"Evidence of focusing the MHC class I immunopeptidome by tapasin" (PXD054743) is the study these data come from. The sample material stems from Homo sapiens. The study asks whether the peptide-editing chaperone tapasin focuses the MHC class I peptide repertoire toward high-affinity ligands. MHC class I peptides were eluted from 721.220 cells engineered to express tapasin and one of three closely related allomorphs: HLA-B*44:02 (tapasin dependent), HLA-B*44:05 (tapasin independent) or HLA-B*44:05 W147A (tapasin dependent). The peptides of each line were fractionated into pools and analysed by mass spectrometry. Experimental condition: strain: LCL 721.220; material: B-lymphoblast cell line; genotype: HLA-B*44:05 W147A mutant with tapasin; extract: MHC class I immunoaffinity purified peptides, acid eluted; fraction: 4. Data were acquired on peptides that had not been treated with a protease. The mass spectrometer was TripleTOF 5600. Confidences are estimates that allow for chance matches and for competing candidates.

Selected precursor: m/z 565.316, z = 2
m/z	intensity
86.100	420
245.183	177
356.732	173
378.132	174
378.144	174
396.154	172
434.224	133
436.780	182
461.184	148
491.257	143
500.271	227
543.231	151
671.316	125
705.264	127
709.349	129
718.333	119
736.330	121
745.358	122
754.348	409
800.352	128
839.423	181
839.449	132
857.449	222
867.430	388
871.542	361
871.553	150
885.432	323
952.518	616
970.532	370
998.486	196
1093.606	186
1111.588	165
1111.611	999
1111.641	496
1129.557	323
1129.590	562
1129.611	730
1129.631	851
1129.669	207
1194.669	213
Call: EEHFKTILL, almost certain, 99%
PTMs: none
Share of listed intensity explained: 32%
Cleavages seen: 5 of 8
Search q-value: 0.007
Order not fixed by the main ion series: T6-I7
Identified fragments:
86.100	420	none
245.183	177	y2
356.732	173	none
378.132	174	none
378.144	174	b3-H2O
396.154	172	b3
434.224	133	b7-H2O²⁺
436.780	182	none
461.184	148	none
491.257	143	b8-NH3²⁺
500.271	227	none
543.231	151	b4
671.316	125	b5
705.264	127	none
709.349	129	none
718.333	119	none
736.330	121	none
745.358	122	none
754.348	409	b6-H2O
800.352	128	none
839.423	181	none
839.449	132	none
857.449	222	a7
867.430	388	b7-H2O
871.542	361	y7
871.553	150	none
885.432	323	b7
952.518	616	none
970.532	370	none
998.486	196	none
1093.606	186	none
1111.588	165	none
1111.611	999	none
1111.641	496	none
1129.557	323	none
1129.590	562	none
1129.611	730	none
1129.631	851	precursor
1129.669	207	none
1194.669	213	none